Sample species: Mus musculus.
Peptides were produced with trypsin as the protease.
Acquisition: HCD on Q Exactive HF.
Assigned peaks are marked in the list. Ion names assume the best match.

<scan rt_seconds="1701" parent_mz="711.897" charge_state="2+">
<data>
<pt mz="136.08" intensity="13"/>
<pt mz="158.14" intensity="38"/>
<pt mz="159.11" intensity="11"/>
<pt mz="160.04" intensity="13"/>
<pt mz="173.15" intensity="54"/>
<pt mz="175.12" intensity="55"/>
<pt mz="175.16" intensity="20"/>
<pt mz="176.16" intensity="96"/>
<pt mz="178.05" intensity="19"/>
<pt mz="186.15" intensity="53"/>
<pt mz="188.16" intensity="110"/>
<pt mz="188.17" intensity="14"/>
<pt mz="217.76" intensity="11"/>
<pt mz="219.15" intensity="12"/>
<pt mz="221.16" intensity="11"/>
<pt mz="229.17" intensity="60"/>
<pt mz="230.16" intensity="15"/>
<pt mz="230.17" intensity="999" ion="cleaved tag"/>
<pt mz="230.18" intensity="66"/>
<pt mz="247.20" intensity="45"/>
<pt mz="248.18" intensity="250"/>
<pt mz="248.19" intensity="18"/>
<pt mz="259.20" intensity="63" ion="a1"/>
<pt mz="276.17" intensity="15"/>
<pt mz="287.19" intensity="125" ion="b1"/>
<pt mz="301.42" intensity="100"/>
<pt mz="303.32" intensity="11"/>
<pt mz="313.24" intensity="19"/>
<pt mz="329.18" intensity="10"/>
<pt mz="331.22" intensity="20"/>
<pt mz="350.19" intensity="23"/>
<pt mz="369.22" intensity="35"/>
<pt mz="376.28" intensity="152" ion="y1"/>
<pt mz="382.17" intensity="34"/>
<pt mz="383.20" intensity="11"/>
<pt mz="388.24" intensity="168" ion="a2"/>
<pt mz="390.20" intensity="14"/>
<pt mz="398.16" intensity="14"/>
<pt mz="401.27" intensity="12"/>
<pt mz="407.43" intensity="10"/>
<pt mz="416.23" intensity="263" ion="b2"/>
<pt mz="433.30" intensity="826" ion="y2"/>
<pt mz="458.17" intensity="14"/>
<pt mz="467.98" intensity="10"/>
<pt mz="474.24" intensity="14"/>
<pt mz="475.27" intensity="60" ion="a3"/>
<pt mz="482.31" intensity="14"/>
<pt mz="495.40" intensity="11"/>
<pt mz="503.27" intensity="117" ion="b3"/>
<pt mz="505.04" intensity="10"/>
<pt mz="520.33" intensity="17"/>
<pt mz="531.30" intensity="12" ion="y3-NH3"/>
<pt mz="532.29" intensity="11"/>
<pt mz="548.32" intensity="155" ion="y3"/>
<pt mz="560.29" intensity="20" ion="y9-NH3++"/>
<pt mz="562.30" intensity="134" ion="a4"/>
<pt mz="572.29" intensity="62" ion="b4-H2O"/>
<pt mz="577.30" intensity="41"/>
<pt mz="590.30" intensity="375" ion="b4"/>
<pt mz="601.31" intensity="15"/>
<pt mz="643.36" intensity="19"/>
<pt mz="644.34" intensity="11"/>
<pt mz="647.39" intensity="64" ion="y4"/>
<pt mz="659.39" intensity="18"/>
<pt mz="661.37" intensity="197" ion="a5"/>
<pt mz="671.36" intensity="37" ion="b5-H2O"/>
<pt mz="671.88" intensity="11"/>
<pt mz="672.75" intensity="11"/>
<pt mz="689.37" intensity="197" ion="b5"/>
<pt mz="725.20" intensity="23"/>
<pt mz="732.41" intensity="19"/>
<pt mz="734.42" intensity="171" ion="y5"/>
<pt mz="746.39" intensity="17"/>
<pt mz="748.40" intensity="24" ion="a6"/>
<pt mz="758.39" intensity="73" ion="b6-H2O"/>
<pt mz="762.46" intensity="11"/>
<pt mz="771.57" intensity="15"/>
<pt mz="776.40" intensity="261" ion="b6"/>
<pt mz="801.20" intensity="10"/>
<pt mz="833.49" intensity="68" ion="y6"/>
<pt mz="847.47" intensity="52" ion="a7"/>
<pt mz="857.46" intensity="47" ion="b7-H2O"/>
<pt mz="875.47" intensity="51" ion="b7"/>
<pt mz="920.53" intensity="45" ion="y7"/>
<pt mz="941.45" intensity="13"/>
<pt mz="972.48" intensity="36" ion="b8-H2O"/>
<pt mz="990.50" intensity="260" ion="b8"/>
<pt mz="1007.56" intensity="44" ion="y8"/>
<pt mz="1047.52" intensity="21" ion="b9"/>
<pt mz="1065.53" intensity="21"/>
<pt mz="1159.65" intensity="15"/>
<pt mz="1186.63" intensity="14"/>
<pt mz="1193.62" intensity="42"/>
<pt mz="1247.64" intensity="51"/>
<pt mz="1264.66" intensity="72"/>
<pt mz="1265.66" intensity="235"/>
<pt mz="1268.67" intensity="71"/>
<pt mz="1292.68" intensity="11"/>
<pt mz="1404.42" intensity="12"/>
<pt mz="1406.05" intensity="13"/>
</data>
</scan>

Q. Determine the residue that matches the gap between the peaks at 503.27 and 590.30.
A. A residue mass of 87.03, that of serine (S), matches the observed gap of 87.03.

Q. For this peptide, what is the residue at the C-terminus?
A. Lysine (K).

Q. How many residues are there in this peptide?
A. Residue count: 10.

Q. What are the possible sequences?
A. (tmt)-GESSVSVDGK(tmt) 0.99

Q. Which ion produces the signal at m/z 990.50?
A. The peak at m/z 990.50 comes from b8, that is, the first 8 residues (GESSVSVD), charge 1+.

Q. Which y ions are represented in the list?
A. y1, y2, y3, y4, y5, y6, y7 and y8.

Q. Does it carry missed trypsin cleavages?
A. Zero missed sites.